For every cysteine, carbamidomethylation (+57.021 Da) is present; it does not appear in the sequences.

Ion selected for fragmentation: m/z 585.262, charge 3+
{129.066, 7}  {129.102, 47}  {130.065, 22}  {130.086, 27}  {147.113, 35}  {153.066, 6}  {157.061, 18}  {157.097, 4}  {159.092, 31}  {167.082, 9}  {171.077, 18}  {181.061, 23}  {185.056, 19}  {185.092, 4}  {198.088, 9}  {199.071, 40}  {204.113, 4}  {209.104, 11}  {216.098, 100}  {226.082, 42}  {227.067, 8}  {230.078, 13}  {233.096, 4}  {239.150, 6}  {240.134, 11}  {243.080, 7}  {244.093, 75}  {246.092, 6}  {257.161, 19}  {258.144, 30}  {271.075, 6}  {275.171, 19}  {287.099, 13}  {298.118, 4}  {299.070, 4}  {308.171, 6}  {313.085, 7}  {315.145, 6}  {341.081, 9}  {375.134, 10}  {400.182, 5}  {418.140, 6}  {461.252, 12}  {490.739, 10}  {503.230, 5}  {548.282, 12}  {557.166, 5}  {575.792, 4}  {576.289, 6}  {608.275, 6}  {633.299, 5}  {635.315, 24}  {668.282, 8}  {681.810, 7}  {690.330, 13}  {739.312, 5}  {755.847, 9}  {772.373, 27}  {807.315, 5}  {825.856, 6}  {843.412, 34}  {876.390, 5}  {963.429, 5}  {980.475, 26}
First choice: NEMNDGLHAHSSWQK
Assignment confidence: very strong
Elemental formula: C73H108N24O25S
Theoretical neutral mass: 1752.7638 Da
Backbone bonds with an ion: 11 of 14
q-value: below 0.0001
From protein: Uncharacterized protein (LtaPh_3522600, A0A640KTP1)
Order taken from the database: N1-E2, N4-D5, G6-L7
Peak labels:
y1-H2O+: 129.102
y1-NH3+: 130.086
y1+: 147.113
immonium W: 159.092
internal HA: 209.104
a2+: 216.098
b2-H2O+: 226.082
b2-NH3+: 227.067
internal ND: 230.078
b2+: 244.093
internal MN: 246.092
y2-H2O+: 257.161
y2-NH3+: 258.144
y2+: 275.171
internal NDG: 287.099
internal GLH: 308.171
internal WQ: 315.145
b3+: 375.134
internal NDGL: 400.182
internal MNDG: 418.140
y3+: 461.252
y8++: 490.739
y4+: 548.282
y10++: 575.792
y5+: 635.315
y12-NH3++: 681.810
y12++: 690.330
y13++: 755.847
y6+: 772.373
y7+: 843.412
y8+: 980.475

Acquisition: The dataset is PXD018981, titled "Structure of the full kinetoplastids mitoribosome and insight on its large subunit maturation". The study's record names Leishmania tarentolae and Trypanosoma cruzi cruzi. The proteins had been digested by trypsin. The instrument in this experiment was Q Exactive.